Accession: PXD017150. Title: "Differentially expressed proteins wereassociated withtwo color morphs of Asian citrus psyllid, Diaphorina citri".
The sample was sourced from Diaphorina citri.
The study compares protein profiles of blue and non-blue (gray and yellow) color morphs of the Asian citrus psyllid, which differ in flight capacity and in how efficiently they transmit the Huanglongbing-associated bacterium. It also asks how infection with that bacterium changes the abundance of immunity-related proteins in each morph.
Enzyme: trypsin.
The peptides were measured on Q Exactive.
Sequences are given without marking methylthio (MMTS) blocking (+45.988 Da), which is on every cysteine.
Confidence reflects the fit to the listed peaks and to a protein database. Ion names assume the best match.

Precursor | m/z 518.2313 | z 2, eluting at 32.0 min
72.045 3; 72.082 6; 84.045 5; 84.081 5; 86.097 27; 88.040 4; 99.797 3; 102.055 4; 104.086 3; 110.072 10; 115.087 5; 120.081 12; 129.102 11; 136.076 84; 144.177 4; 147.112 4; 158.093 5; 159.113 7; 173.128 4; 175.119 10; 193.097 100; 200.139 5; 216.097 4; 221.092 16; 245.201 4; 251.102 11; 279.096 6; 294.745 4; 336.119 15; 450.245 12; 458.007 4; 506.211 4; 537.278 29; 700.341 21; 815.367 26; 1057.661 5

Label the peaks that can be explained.
175.119 [y1+ +R], 450.245 [y4+ +GAF], 537.278 [y5+ +S], 700.341 [y6+ +Y], 815.367 [y7+ +D], 221.092 [b2+ +GY], 336.119 [b3+ +D], 158.093 [y1-NH3+], 193.097 [a2+], 216.097 [internal-SGA], 251.102 [internal-YS], 279.096 [internal-YD], 88.040 [imm(D)], 120.081 [imm(F)], 136.076 [imm(Y)]

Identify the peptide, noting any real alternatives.
  GYDYSGAFR (0.99)

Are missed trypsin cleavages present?
The peptide contains none.